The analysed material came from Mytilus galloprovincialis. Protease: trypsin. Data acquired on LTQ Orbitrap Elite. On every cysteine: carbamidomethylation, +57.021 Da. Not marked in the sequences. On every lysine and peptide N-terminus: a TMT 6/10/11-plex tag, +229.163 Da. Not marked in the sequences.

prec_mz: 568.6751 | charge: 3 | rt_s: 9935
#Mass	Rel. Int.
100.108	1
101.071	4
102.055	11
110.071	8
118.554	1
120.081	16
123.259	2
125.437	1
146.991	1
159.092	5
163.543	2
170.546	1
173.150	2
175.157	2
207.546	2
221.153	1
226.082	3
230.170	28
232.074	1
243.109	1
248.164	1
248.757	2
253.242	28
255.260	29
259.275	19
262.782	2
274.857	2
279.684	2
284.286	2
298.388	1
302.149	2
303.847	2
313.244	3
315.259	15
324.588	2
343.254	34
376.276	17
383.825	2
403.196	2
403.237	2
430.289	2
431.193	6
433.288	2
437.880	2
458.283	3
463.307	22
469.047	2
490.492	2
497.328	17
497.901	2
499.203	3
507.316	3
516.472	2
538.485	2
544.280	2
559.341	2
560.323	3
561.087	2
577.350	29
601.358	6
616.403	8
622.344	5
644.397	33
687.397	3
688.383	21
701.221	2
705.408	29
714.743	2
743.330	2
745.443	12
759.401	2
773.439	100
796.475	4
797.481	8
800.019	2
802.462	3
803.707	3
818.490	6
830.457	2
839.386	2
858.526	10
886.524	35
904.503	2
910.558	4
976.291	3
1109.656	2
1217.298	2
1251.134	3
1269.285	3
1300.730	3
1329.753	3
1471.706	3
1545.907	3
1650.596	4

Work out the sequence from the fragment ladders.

Precursor at m/z 568.6751 and 3+, hence neutral mass 1703.003 Da.

Stepping through the y ions from the C-terminus, beginning from water plus a proton (19.018):
y1 376.276: +357.258 = K(+229.16)
y2 463.307: +87.031 = S
y3 577.350: +114.043 = N
y4 705.408: +128.058 = Q
y5 818.490: +113.082 = L/I
Final y -> MH+: 885.52 = a gap that this step does not resolve

The b-ion series, read from the N-terminus, with a start of 1.007 (one proton):
b1 343.254: +342.247 = L/I with the terminal +229.16
b3 497.328: +154.074 = a gap that may be G + P (this step gives no order)
b4 644.397: +147.069 = F
b5 773.439: +129.042 = E
b6 886.524: +113.085 = L/I

Reading, N- to C-terminus: L<154.074>FELLQNSK (unresolved stretches are given as masses). Each L may be isoleucine.

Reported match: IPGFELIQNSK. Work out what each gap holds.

- PG: calculated 154.074, observed 154.074
Peptide mass: 1703.002 Da (calculated).

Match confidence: 99%
Fragment ions:
773.439: b5
886.524: b6
343.254: b1
644.397: b4
705.408: y4
577.350: y3
230.170: intact tag
463.307: y2
688.383: y4-NH3
497.328: b3
376.276: y1
120.081: Imm-F
315.259: a1
745.443: a5
102.055: Imm-E
858.526: a6
616.403: a4
431.193: internal PGFE
818.490: y5
101.071: Imm-Q
560.323: y3-NH3
687.397: y4-H2O
1109.656: b8-H2O
302.149: internal PGF
559.341: y3-H2O
544.280: internal PGFEL
403.237: y8³⁺
243.109: internal QN